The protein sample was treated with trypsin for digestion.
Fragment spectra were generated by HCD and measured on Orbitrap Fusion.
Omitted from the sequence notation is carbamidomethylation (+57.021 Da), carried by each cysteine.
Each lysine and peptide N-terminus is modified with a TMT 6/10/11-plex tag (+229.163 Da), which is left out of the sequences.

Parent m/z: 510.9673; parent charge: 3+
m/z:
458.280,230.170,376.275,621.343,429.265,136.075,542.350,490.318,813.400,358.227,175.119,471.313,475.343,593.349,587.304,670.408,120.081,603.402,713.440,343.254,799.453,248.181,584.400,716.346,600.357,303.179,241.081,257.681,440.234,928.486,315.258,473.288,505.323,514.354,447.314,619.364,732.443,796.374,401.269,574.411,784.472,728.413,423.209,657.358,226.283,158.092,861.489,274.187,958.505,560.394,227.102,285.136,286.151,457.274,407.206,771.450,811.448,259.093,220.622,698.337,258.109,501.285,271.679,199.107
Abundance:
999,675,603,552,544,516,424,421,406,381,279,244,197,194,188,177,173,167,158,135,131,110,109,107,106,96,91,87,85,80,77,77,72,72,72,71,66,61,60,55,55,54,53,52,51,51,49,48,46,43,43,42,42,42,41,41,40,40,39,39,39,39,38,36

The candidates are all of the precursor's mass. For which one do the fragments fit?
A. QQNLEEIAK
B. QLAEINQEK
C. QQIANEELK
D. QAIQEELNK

Result: D, QAIQEELNK. Count the b and y ions that match: 4 for A, 6 for B, 4 for C and 11 for D.

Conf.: 99%
Fragment ions: 230.170 (tag ion) | 358.227 (b1) | 376.275 (y1) | 401.269 (a2) | 429.265 (b2) | 473.288 (y2-NH3) | 490.318 (y2) | 514.354 (a3) | 542.350 (b3) | 603.402 (y3) | 670.408 (b4) | 732.443 (y4) | 771.450 (a5) | 799.453 (b5) | 861.489 (y5) | 928.486 (b6)